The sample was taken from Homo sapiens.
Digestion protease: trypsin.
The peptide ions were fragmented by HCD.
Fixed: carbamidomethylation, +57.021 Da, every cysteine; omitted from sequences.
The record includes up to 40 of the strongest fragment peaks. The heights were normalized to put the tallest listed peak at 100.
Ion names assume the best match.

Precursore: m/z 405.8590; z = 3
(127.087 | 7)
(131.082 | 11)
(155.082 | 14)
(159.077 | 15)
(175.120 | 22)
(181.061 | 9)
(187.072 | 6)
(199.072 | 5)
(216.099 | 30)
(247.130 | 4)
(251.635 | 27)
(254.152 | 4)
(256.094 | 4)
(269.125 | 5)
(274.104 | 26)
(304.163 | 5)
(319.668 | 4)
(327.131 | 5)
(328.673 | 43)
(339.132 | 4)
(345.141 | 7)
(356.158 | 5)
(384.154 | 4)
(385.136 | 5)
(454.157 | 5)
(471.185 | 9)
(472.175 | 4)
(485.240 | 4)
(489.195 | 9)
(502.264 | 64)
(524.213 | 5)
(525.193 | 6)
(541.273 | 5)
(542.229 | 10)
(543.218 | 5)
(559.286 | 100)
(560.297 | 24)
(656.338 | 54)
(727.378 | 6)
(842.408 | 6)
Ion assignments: 175.120 = y1, 304.163 = y2, 502.264 = y4, 251.635 = y4^2+, 559.286 = y5, 656.338 = y6, 328.673 = y6^2+, 727.378 = y7, 842.408 = y8, 216.099 = b2, 489.195 = b5, 485.240 = y4-NH3, 541.273 = y5-H2O, 319.668 = y6-H2O^2+, 199.072 = b2-NH3, 356.158 = b4-H2O, 471.185 = b5-H2O, 127.087 = internal PG-CO, 131.082 = internal SA-CO, 155.082 = internal PG, 159.077 = internal SA, 187.072 = internal AD, 256.094 = internal SAD-H2O, 274.104 = internal SAD, 345.141 = internal SADA
ID: SQSADAPGPTER [almost certain]
Elemental formula: C48H78N16O21
Theoretical neutral mass: 1214.5527 Da
Error: +2.0 ppm
Intensity explained: 83%
Protein's organism: Homo sapiens
Measured neutral mass: 1214.555 Da
Order taken from the database: S1-Q2, S3-A4, P9-T10